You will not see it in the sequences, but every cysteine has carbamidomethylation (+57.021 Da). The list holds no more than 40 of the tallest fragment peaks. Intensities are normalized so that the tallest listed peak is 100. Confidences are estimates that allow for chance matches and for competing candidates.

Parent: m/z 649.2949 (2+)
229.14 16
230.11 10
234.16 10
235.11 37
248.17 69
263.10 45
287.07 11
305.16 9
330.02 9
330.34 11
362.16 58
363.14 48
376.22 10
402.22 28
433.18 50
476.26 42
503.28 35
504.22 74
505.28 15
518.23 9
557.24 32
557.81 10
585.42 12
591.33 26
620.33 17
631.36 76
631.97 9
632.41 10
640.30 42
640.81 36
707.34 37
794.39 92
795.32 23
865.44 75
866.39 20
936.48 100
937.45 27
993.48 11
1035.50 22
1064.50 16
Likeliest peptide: DFVAASSDEAASK
Conf.: 0.99
Modifications: none
Monoisotopic mass: 1296.5834 Da
Backbone bonds with an ion: 10 of 12
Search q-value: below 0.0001
Protein: Thiopurine S-methyltransferase (AB1Y20_002219, A0AB34J8I2)
Residues: 88-100
Species: Prymnesium parvum
Neutral mass: 1296.575 Da
Marked peaks: {"y10": 936.48, "y8": 794.39, "y9": 865.44, "b5": 504.22, "b3": 362.16, "b4 or y9++": 433.18, "b2": 263.10, "precursor-H2O++": 640.30, "a5": 476.26, "a2": 235.11, "y7": 707.34, "y10 13C": 937.45, "b6": 591.33, "y8 13C": 795.32, "y11": 1035.50, "y9 13C": 866.39, "y6": 620.33, "b11": 1064.50, "y5": 505.28, "b10": 993.48, "y4": 376.22, "y2": 234.16, "y3": 305.16, "y11++": 518.23}

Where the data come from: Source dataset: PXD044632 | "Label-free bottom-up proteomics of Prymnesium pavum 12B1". The sample under study is from Prymnesium parvum. Experimental condition: strain: 12B1; material: lyophilized cell pellet; extract: tryptic peptides (urea/SDS lysate). Protease used: trypsin. MS/MS on Orbitrap Fusion, fragmentation by CID. Fragment masses are of low resolution, good to about 0.5 m/z.